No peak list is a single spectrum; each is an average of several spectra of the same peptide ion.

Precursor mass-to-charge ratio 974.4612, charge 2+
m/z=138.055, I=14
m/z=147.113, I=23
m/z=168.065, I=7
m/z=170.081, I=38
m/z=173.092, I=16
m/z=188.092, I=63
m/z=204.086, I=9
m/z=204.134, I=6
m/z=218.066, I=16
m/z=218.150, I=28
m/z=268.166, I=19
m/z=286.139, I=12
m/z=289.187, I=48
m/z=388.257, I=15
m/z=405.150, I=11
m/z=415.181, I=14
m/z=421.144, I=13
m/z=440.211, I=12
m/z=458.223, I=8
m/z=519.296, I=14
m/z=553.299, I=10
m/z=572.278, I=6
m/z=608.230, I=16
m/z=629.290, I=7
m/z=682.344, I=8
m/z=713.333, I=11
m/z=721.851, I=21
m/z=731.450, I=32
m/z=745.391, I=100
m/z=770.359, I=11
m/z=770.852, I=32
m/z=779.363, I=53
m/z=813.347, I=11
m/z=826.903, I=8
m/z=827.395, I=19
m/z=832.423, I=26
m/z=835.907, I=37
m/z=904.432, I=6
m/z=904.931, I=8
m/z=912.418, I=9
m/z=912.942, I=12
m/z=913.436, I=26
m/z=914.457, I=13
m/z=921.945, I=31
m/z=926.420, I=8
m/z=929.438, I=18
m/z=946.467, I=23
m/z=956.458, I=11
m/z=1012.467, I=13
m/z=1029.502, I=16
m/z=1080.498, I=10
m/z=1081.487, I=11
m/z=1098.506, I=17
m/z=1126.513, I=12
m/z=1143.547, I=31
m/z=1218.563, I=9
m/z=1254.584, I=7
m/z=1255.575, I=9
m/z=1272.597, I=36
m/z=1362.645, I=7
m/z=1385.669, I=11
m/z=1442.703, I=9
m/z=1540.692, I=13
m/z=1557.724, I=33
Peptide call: ATIDGLENM[Carbamidomethyl]NSPEMVAAK
Posterior probability: 95%
Close rivals: none in contention
Monoisotopic mass: 1946.9078 Da
Matched intensity: 33%
Bonds covered: 10 of 17
Annotation: 147.113 (y1), 173.092 (b2), 218.150 (y2), 268.166 (b3-H2O), 286.139 (int. IDG), 289.187 (y3), 388.257 (y4), 415.181 (int. DGLE), 440.211 (b5-H2O), 458.223 (b5), 519.296 (y5), 553.299 (b6-H2O), 682.344 (b7-H2O), 745.391 (y7), 832.423 (y8), 929.438 (y9-NH3), 946.467 (y9)

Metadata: Organism: Escherichia coli. The experiment used HCD for fragmentation.